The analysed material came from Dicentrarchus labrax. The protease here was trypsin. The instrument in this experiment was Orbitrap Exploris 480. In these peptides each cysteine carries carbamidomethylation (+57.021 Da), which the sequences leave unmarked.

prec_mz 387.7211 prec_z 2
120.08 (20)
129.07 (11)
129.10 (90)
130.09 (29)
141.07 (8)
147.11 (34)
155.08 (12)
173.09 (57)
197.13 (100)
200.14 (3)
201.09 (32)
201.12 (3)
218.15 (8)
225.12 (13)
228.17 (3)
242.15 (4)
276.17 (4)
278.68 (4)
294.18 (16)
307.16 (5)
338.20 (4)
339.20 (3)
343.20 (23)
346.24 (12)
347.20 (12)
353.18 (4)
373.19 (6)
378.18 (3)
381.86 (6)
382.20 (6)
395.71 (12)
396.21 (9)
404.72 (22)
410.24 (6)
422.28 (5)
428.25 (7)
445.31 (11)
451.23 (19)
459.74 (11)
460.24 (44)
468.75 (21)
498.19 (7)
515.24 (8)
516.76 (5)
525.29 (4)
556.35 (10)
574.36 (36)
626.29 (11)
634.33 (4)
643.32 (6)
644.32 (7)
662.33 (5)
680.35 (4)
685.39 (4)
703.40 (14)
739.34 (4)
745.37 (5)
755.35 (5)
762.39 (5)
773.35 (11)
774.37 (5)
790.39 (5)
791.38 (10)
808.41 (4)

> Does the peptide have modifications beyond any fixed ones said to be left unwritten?
Modifications to report: none.

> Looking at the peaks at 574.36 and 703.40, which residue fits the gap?
Between the peaks lies a gap of 129.04, matching glutamate (E), for which the residue mass is 129.04.

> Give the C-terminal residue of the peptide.
Lysine, i.e. K.

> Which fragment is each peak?
147.11 y1 +K | 218.15 y2 +A | 346.24 y3 +K | 445.31 y4 +V | 574.36 y5 +E | 703.40 y6 +E | 201.09 b2 +AE | 129.10 y1-H2O | 130.09 y1-NH3 | 200.14 y2-H2O | 201.12 y2-NH3 | 556.35 y5-H2O | 278.68 y5-H2O 2+ | 685.39 y6-H2O | 343.20 y6-H2O 2+ | 173.09 a2 | 428.25 internal EVKA

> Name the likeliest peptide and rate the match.
AEEVKAK
Certainty: almost certain

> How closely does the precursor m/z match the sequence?
That is an error of -0.9 ppm, since the calculated m/z is 387.7214.